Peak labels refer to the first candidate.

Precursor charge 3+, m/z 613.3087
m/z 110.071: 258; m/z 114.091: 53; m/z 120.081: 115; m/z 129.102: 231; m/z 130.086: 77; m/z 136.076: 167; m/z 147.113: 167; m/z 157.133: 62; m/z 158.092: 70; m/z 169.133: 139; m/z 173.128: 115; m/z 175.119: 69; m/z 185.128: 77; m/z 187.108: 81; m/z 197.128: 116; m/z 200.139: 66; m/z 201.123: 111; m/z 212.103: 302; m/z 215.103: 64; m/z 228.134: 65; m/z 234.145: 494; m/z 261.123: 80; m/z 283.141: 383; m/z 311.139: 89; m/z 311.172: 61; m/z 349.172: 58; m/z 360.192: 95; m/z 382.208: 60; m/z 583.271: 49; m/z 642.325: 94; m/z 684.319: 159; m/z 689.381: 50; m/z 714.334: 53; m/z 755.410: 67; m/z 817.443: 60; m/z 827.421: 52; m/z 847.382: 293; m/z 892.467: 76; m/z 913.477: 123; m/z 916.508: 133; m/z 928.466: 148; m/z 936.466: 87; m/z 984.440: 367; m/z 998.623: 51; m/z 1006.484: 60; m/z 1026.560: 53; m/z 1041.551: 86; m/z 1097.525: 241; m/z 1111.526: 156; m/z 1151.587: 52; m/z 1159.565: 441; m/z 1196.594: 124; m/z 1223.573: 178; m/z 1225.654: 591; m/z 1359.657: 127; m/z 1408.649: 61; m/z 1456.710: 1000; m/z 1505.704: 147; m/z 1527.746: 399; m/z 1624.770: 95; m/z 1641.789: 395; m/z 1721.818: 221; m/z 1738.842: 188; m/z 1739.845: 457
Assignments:
y1 +K: 147.113
y2 +S: 234.145
y3 +D: 349.172
y5 +AY: 583.271
y6 +T: 684.319
y7 +Y: 847.382
y8 +H: 984.440
y9 +L: 1097.525
y10 +V: 1196.594
y11 +Y: 1359.657
y12 +P: 1456.710
y13 +A: 1527.746
y14 +N: 1641.789
y15 +P: 1738.842
b2 +VP: 197.128
b3 +N: 311.172
b4 +A: 382.208
b6 +PY: 642.325
y1-H2O: 129.102
y1-NH3: 130.086
y14-NH3: 1624.770
y15-NH3: 1721.818
a2: 169.133
internal PN: 212.103
internal PY: 261.123
internal PNA: 283.141
internal PYV: 360.192
Imm-H: 110.071
Imm-Y: 136.076
Leading candidate: VPNAPYVLHYTAYDSK
Confidence in the match: very high
Also possible: nothing close
Chemical formula: C86H124N20O25; Mass error: -0.2 ppm; Explained intensity: 60%; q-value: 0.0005; Source protein: Geranylgeranyl diphosphate reductase, chloroplastic (GGR, A0A067YDS6); Protein positions: 175-190; Order not shown by the fragments: A12-Y13

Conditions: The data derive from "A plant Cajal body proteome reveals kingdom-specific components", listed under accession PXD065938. Organism: Nicotiana benthamiana. Sample details: material: leaf nuclear fractions and isolated Cajal bodies; extract: fluorescence-activated sorted nuclei and particles, crosslink reversed; method: label-free, Orbitrap Exploris 480, top20 HCD; pooled peak list. Proteins were subjected to digestion with trypsin. Fragment m/z values are singly charged equivalents where a charge could be assigned, and as recorded otherwise.